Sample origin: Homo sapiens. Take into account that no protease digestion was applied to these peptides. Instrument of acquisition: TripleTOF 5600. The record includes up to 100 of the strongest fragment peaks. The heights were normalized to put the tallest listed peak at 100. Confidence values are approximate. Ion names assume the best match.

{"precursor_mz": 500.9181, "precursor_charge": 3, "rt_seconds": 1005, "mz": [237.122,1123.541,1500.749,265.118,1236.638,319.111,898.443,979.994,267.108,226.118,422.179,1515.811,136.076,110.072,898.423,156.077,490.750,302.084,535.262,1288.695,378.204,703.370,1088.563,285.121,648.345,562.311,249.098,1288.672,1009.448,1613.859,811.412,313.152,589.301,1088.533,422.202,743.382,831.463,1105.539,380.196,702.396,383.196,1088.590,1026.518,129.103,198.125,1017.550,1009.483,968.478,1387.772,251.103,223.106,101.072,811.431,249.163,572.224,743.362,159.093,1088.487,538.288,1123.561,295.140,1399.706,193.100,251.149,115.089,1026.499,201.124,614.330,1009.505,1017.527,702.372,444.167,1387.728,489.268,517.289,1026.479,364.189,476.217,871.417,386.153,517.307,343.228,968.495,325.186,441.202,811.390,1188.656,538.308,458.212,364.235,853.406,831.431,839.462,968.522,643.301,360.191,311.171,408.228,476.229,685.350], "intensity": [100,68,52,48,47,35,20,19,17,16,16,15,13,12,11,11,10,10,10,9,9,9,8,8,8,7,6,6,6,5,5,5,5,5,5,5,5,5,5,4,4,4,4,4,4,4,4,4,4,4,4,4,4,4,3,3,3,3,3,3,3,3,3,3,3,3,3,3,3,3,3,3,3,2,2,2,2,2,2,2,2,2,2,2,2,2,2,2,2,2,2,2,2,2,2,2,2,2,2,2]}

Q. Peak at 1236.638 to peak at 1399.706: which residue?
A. They sit 163.068 apart, and that matches tyrosine (Y) (residue mass 163.063).

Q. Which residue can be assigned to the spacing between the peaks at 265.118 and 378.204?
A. Delta = 113.086; match: leucine or isoleucine (L/I) (residue mass 113.084).

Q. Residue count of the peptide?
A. It has 12 residues.

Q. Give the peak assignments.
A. 101.072 -> Imm-Q | 110.072 -> Imm-H | 136.076 -> Imm-Y | 156.077 -> y1 | 198.125 -> int. PQ-CO | 223.106 -> int. SY-CO | 226.118 -> int. PQ | 237.122 -> a2 | 251.103 -> int. SY | 251.149 -> int. IH | 265.118 -> b2 | 267.108 -> y2-H2O | 285.121 -> y2 | 295.140 -> int. PQS-H2O | 313.152 -> int. PQS | 360.191 -> b3-H2O | 364.189 -> int. SYL | 364.235 -> int. LIH | 378.204 -> b3 | 380.196 -> int. IHE | 422.179 -> y3 | 476.217 -> int. PQSY | 535.262 -> y4 | 589.301 -> int. PQSYL | 648.345 -> y5 | 811.412 -> y6 | 853.406 -> b7 | 898.443 -> y7 | 1009.483 -> y8-NH3 | 1026.499 -> y8 | 1105.539 -> y9-H2O | 1123.561 -> y9 | 1236.638 -> y10 | 1399.706 -> y11 | 1500.749 -> precursor

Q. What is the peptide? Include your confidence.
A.
#1 TYLPQSYLIHEH (confident, 99%)

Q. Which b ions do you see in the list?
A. b2, b3 and b7.